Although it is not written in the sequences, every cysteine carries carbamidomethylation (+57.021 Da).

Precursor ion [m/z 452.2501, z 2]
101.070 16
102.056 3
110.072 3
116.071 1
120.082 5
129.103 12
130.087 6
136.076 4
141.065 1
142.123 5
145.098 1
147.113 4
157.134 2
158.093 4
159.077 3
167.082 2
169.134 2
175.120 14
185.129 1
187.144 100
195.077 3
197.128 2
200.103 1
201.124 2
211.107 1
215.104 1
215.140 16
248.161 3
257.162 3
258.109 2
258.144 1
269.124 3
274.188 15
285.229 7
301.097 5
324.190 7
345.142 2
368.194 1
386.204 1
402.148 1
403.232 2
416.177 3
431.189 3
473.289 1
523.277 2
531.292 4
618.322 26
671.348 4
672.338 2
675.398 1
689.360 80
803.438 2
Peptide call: TLASQEVR
ID confidence: 0.99
Calculated monoisotopic mass: 902.4821 Da
Precursor mass error: +3.9 ppm
Matched intensity: 77%
Cleavages seen: 6 of 7
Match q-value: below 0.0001
Order not fixed by the main ion series: T1-L2
Annotated peaks:
101.070 16 imm. Q
102.056 3 imm. E
110.072 3 n/a
116.071 1 n/a
120.082 5 n/a
129.103 12 n/a
130.087 6 n/a
136.076 4 n/a
141.065 1 AS-H2O internal
142.123 5 n/a
145.098 1 n/a
147.113 4 n/a
157.134 2 LA-CO internal
158.093 4 y1-NH3
159.077 3 AS internal
167.082 2 n/a
169.134 2 n/a
175.120 14 y1
185.129 1 LA internal
187.144 100 a2
195.077 3 n/a
197.128 2 b2-H2O
200.103 1 n/a
201.124 2 n/a
211.107 1 n/a
215.104 1 n/a
215.140 16 b2
248.161 3 n/a
257.162 3 y2-NH3
258.109 2 QE internal
258.144 1 n/a
269.124 3 n/a
274.188 15 y2
285.229 7 n/a
301.097 5 n/a
324.190 7 n/a
345.142 2 SQE internal
368.194 1 n/a
386.204 1 y3-NH3
402.148 1 n/a
403.232 2 y3
416.177 3 ASQE internal
431.189 3 n/a
473.289 1 n/a
523.277 2 n/a
531.292 4 y4
618.322 26 y5
671.348 4 y6-H2O
672.338 2 y6-NH3
675.398 1 n/a
689.360 80 y6
803.438 2 n/a

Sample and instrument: Sample conditions: material: cell pellet. The proteins underwent trypsin digestion. Mass spectrometer: Q Exactive.